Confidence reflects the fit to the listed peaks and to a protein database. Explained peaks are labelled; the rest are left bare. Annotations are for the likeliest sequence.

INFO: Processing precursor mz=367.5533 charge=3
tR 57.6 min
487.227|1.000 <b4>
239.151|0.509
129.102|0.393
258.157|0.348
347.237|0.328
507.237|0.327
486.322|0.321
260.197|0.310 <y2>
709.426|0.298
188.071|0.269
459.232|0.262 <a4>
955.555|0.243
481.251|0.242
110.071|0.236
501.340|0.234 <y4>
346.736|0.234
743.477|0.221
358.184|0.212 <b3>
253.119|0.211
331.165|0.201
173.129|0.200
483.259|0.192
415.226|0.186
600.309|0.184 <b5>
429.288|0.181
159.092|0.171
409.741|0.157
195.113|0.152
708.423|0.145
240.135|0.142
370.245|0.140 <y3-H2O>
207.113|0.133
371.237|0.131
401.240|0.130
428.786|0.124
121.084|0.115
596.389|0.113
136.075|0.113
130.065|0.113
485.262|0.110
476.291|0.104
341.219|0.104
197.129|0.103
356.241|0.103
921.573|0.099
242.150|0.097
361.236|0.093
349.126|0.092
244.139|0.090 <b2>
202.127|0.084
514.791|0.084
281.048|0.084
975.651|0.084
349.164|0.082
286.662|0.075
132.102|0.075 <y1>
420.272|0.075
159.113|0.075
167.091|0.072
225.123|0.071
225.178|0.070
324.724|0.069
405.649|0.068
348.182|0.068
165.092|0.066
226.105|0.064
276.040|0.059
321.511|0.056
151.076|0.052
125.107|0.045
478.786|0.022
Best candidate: SRNELLQKL
Confidence: secure
Runners-up: none
Bonds covered: 6 of 8 | Measured neutral mass: 1099.638 Da

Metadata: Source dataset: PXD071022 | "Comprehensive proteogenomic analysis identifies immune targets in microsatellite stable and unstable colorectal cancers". The sample derives from Homo sapiens. The sample: material: primary tumor tissue (colon); clinical group: colorectal adenocarcinoma; extract: HLA class I peptides (W6/32 immunoprecipitation). Proteolytic digestion was not part of the sample preparation. The data come from Orbitrap Ascend.